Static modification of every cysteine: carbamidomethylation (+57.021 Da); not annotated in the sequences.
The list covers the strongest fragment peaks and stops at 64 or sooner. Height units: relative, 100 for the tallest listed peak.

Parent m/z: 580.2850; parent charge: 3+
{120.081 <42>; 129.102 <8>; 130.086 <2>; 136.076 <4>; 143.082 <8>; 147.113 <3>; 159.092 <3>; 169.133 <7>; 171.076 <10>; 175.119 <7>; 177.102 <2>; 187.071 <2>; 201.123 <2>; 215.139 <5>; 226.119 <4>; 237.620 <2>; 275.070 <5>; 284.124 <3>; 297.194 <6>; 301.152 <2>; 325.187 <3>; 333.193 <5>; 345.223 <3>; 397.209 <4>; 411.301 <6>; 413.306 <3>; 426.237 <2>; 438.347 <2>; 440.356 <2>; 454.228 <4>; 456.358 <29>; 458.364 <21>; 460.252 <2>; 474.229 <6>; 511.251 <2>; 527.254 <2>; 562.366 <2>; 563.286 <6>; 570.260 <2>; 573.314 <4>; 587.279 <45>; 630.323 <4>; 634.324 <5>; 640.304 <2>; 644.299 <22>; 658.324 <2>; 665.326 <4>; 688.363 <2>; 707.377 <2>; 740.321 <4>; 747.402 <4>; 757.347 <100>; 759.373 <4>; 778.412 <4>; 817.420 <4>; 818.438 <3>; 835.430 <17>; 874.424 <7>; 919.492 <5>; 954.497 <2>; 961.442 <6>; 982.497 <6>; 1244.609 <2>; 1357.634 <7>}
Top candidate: AGPVGP[Oxidation]P[Oxidation]GLGFP[Oxidation]GP[Oxidation]P[Oxidation]GER, 0.75
Observed mass: 1737.833 Da
Fragment matches: {"F immonium": 120.081, "GP[Oxidation]-28 internal": 143.082, "GP[Oxidation] internal": 171.076, "y1": 175.119, "GE internal": 187.071, "b3": 226.119, "y4^2": 237.620, "GP[Oxidation]P[Oxidation] internal": 284.124, "a4": 297.194, "b4": 325.187, "P[Oxidation]P[Oxidation]GL internal": 397.209, "P[Oxidation]P[Oxidation]GLG internal": 454.228, "y4": 474.229, "y5": 587.279, "y6": 644.299, "b8": 665.326, "y7-17": 740.321, "y7": 757.347, "b9": 778.412, "b10-18": 817.420, "b10": 835.430, "y9": 961.442, "b11": 982.497, "y13": 1357.634}

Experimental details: The specimen is from Homo sapiens. Sample conditions: material: laser-microdissected glomeruli (FFPE kidney biopsy). The digest was prepared with trypsin.